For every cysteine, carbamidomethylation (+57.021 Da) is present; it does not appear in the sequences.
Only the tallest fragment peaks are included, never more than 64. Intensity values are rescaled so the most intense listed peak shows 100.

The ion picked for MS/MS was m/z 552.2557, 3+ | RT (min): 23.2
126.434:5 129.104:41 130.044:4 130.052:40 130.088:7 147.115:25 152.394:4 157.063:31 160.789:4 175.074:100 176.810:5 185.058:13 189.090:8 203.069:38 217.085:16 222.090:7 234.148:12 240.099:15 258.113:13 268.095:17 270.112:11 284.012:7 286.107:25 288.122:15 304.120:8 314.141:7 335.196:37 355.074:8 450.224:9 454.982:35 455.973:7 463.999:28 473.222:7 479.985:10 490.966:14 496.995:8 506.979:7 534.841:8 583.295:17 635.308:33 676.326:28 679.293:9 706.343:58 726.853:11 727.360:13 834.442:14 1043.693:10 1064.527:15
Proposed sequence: DSTDATTEKAANDTSK
Match confidence: near certain, 99%
Lower-ranked matches: none
Mods: none
Theoretical neutral mass: 1653.7330 Da
Share of listed intensity explained: 64%
Cleavages seen: 11 of 15
Source protein: Transcription factor E2F8 (E2F8, A0AVK6)
Residues: 557-572
Taxon: Homo sapiens
Peaks accounted for:
y1	147.115
y2	234.148
y3	335.196
y4	450.224
y6	635.308
y7	706.343
y8	834.442
y10	1064.527
y11++	583.295
y13++	676.326
y14++	726.853
b2	203.069
b3	304.120
y1-H2O	129.104
y1-NH3	130.088
b2-H2O	185.058
b3-H2O	286.107
a2	175.074
internal-ST	189.090
internal-TD	217.085
internal-TDA-H2O	270.112
internal-TDA	288.122
y14++ iso1	727.360

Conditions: Organism of origin: Homo sapiens. The proteins were cleaved with trypsin. Which fragmentation method? HCD.